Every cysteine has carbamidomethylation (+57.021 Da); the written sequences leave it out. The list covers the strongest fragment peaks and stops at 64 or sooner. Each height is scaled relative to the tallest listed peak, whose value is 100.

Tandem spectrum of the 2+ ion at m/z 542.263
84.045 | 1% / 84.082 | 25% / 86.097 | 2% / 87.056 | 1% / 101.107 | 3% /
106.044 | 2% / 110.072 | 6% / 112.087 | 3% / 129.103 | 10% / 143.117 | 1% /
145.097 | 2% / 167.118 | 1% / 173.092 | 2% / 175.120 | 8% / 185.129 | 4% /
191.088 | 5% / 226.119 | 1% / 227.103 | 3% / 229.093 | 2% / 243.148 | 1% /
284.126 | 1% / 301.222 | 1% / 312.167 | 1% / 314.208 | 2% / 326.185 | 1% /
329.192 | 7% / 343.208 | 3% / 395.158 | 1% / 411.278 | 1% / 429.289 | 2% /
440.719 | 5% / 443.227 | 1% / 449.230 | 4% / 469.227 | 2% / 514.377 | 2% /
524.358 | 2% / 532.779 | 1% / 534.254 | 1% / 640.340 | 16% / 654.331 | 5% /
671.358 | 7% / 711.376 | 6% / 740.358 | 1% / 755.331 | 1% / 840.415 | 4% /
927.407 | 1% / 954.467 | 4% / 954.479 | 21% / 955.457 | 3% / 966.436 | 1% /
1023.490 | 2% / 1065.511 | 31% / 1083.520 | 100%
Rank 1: EGPEGERPGR
Certainty: high
Not ruled out: none
Calculated mass: 1082.5105 Da
Backbone bonds with an ion: 6 of 9
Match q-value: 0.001
Order not shown by the fragments: G5-R7, P8-G9
Assignments:
1083.52 → p
954.48 → y9
175.12 → y1
671.36 → y6
329.19 → y3
654.33 → y6-NH3
440.72 → y8-NH3²⁺
449.23 → y8²⁺
112.09 → imm. R-NH3
469.23 → y9-NH3²⁺
284.13 → b3
755.33 → b7
395.16 → b4-H2O
312.17 → y3-NH3
84.05 → imm. E-H2O

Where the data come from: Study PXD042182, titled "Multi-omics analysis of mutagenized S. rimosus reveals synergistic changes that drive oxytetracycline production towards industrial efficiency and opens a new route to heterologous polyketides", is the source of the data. The sample comes from Streptomyces rimosus subsp. rimosus. The peptides come from proteins digested with trypsin. The peptides were measured on Q Exactive HF. Fragment peaks have been charge-reduced to 1+ wherever their charge could be determined.